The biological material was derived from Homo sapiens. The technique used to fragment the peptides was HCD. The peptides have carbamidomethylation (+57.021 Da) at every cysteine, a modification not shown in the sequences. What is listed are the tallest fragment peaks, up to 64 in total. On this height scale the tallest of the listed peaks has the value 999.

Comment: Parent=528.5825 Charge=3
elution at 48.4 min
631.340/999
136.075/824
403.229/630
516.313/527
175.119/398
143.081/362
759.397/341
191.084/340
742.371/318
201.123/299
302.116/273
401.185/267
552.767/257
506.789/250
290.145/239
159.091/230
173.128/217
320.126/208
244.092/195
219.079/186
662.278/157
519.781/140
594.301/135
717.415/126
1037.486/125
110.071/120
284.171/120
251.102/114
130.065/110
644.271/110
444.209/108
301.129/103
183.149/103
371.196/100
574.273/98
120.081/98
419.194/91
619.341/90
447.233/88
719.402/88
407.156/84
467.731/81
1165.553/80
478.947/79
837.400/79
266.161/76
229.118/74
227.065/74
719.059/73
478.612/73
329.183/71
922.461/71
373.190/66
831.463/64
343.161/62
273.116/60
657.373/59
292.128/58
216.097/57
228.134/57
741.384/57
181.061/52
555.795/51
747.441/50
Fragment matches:
  175.119 y1
  290.145 y2
  403.229 y3
  516.313 y4
  631.340 y5
  759.397 y6
  922.461 y7
  1037.486 y8
  1165.553 y9
  219.079 b2
  320.126 b3
  419.194 b4
  662.278 b6
  273.116 y2-NH3
  741.384 y6-H2O
  742.371 y6-NH3
  371.196 y6-H2O 2+
  574.273 y9-H2O 2+
  302.116 b3-H2O
  401.185 b4-H2O
  644.271 b6-H2O
  191.084 a2
  173.128 TV-CO internal
  201.123 TV internal
  216.097 QD-CO internal
  228.134 VQ internal
  229.118 DL internal
  244.092 QD internal
  292.128 YQ internal
  329.183 TVQ internal
  343.161 VQD internal
  407.156 QDY internal
  444.209 TVQD internal
  136.075 Y immonium
Peptide candidates:
  SMTVQDYQDLIDR [0.99]
Modified residues: none
Calculated monoisotopic mass: 1582.7297 Da
Error: -2.6 ppm
Backbone bonds with an ion: 11 of 12
Protein: Arginyl-tRNA--protein transferase 1 (ATE1, O95260)
Taxon: Homo sapiens
Residues the ladder does not order: S1-M2